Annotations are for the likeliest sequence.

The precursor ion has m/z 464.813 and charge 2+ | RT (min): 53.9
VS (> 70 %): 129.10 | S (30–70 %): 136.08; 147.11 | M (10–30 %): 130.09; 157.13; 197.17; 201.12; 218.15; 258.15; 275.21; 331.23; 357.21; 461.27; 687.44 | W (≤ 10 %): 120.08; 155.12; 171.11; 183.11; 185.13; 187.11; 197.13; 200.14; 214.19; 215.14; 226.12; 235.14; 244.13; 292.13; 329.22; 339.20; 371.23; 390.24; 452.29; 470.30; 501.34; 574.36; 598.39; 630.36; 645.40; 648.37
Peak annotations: y1 at 147.11; y2 at 218.15; y3 at 331.23; y5 at 501.34; y7 at 687.44; b3 at 329.22; b6 at 598.39; y1-18 at 129.10; y1-17 at 130.09; y2-18 at 200.14; y2-17 at 201.12; a2 at 214.19; int(SVA) at 258.15; int(SVAV) at 357.21; int(ISVA) at 371.23
Candidate sequences:
1) KISVAVIAK [0.99]
Matched intensity: 58%
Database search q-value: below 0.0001
Neutral mass: 927.611 Da
Further peaks fit a co-eluting peptide: KLAYATVAIADKK/3 at m/z 464.61, with y2 at 275.21; y3 at 390.24; y4 at 461.27; y5 at 574.36; y6 at 645.40; b6 at 648.37

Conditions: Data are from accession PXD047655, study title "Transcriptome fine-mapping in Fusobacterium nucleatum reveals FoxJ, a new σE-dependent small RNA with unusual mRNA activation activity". The origin of the sample is Fusobacterium nucleatum subsp. nucleatum ATCC 23726. Sample details: strain: ATCC 23726; material: cells; genome: NZ_CP028109.1. The enzyme used for digestion was trypsin. Instrument = Orbitrap Fusion; fragmentation = HCD.